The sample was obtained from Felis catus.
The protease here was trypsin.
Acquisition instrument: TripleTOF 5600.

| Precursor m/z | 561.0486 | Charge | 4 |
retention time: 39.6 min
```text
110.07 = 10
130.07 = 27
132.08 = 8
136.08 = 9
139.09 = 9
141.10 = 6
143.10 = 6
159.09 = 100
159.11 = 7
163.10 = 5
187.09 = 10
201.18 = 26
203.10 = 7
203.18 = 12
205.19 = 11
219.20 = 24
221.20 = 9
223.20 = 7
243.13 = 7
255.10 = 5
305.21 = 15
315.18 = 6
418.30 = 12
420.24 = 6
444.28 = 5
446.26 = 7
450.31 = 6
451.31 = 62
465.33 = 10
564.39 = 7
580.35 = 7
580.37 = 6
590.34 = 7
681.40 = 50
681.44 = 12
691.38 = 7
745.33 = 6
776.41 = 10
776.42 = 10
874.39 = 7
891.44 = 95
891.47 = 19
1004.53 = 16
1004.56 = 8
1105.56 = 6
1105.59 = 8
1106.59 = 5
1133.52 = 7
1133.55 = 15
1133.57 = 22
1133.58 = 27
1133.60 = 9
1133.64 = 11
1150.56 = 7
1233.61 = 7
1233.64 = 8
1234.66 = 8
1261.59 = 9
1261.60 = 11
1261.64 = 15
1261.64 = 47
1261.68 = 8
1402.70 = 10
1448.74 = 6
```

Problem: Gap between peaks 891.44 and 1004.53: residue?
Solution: They sit 113.09 apart, and that matches leucine or isoleucine (L/I) (residue mass 113.08).

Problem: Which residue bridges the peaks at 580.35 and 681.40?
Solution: Peak-to-peak difference 101.05; matches threonine (T), residue mass 101.05.

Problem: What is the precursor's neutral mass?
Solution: Multiplying (m/z − 1.00728) by 4 gives a neutral mass of 2240.165 Da.

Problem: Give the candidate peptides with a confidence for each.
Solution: [+304.2054]-READDLEQWITEK[+304.2054]
ID confidence: very strong

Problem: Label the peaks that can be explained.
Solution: W immonium 159.09 | LE internal 243.13 | intact tag 305.21 | y1+ 451.31 | y2+ 580.35 | y3+ 681.40 | b4+ 776.42 | b5+ 891.44 | b6+ 1004.53 | b7+ 1133.57 | a8+ 1233.64 | b8+ 1261.64 | y9-NH3+ 1448.74

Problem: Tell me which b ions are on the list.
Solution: b4, b5, b6, b7 and b8.

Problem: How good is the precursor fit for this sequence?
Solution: Error -10.9 ppm vs. calculated m/z 561.0547.

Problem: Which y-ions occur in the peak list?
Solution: y1, y2 and y3.